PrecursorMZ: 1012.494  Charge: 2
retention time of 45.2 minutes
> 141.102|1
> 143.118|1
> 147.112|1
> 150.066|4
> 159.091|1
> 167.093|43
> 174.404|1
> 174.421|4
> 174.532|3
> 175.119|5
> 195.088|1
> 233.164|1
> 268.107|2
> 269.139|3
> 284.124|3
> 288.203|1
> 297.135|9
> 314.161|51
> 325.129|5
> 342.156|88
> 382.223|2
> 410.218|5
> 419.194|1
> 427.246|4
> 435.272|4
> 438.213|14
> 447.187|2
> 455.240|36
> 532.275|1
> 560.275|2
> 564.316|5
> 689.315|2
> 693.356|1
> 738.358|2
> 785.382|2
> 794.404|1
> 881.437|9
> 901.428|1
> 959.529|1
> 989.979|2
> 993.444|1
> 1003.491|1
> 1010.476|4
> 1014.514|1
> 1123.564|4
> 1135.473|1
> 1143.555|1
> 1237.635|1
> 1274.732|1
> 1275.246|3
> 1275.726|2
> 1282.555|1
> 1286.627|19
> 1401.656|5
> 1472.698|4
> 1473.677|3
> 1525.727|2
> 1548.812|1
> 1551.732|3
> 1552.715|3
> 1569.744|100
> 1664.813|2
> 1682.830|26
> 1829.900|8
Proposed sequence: (cam)-HFIPADYLESTEEFIR
Confidence: moderate
Alternatives: H(cam)FIPADYLESTEEFIR (very weak)
Localization is not certain.
Identified fragments (best match):
> 141.102|1 (unknown)
> 143.118|1 (unknown)
> 147.112|1 (unknown)
> 150.066|4 (unknown)
> 159.091|1 (unknown)
> 167.093|43 (a1+)
> 174.404|1 (unknown)
> 174.421|4 (unknown)
> 174.532|3 (unknown)
> 175.119|5 (y1+)
> 195.088|1 (b1+)
> 233.164|1 (unknown)
> 268.107|2 (unknown)
> 269.139|3 (unknown)
> 284.124|3 (internal PAD)
> 288.203|1 (y2+)
> 297.135|9 (unknown)
> 314.161|51 (a2+)
> 325.129|5 (unknown)
> 342.156|88 (b2+)
> 382.223|2 (unknown)
> 410.218|5 (unknown)
> 419.194|1 (unknown)
> 427.246|4 (a3+)
> 435.272|4 (y3+)
> 438.213|14 (unknown)
> 447.187|2 (internal PADY)
> 455.240|36 (b3+)
> 532.275|1 (unknown)
> 560.275|2 (internal PADYL)
> 564.316|5 (y4+)
> 689.315|2 (internal PADYLE)
> 693.356|1 (y5+)
> 738.358|2 (b6+)
> 785.382|2 (y13++)
> 794.404|1 (y6+)
> 881.437|9 (y7+)
> 901.428|1 (b7+)
> 959.529|1 (unknown)
> 989.979|2 (unknown)
> 993.444|1 (unknown)
> 1003.491|1 (precursor-H2O++)
> 1010.476|4 (y8+)
> 1014.514|1 (b8+)
> 1123.564|4 (y9+)
> 1135.473|1 (unknown)
> 1143.555|1 (b9+)
> 1237.635|1 (unknown)
> 1274.732|1 (unknown)
> 1275.246|3 (unknown)
> 1275.726|2 (unknown)
> 1282.555|1 (unknown)
> 1286.627|19 (y10+)
> 1401.656|5 (y11+)
> 1472.698|4 (y12+)
> 1473.677|3 (unknown)
> 1525.727|2 (unknown)
> 1548.812|1 (unknown)
> 1551.732|3 (y13-H2O+)
> 1552.715|3 (y13-NH3+)
> 1569.744|100 (y13+)
> 1664.813|2 (y14-H2O+)
> 1682.830|26 (y14+)
> 1829.900|8 (y15+)

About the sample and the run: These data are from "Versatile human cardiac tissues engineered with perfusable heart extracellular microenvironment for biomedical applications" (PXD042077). Sample species: Sus scrofa domesticus. Sample details: material: decellularized heart extracellular matrix hydrogel. Enzyme: trypsin. The peptide ions were fragmented by HCD; the mass spectrometer was Q Exactive HF.